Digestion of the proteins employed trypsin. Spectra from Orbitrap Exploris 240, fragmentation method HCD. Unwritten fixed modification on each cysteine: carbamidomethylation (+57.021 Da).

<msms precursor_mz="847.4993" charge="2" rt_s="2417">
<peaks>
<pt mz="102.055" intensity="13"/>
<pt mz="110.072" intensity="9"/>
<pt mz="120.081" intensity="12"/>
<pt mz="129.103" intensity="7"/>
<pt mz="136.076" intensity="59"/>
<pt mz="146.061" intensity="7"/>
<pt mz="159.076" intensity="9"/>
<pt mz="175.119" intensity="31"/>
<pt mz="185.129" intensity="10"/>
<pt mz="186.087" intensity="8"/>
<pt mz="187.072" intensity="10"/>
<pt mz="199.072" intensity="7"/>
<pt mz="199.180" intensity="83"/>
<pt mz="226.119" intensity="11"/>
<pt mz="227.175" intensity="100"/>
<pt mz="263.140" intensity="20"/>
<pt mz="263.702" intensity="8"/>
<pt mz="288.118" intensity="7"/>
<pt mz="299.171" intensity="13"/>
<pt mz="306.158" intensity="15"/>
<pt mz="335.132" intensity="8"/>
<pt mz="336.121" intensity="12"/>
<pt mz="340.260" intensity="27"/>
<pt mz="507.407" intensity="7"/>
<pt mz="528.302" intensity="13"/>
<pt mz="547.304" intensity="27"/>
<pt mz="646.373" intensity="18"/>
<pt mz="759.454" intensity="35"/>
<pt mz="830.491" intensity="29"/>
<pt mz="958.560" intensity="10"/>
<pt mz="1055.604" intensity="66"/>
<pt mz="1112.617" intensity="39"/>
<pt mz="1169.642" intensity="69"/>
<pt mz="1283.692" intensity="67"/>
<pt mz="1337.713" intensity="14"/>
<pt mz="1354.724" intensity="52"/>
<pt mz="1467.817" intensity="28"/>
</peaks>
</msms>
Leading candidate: IILANGGPQALVQIMR [0.90]
Chemical formula: C75H132N22O20S; Calculated mass: 1692.9709 Da; Mass error: +7.8 ppm; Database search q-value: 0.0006; Observed mass: 1692.984 Da; Termini: one end was not made by the enzyme
Fragment matches:
175.119  y(1)
185.129  int LA
186.087  int AN
199.180  a(2)
226.119  int PQ
227.175  b(2)
299.171  int LAN
306.158  y(2)
340.260  b(3)
528.302  y(9)++
547.304  y(4)
646.373  y(5)
759.454  y(6)
830.491  y(7)
958.560  y(8)
1055.604  y(9)
1112.617  y(10)
1169.642  y(11)
1283.692  y(12)
1337.713  y(13)-NH3
1354.724  y(13)
1467.817  y(14)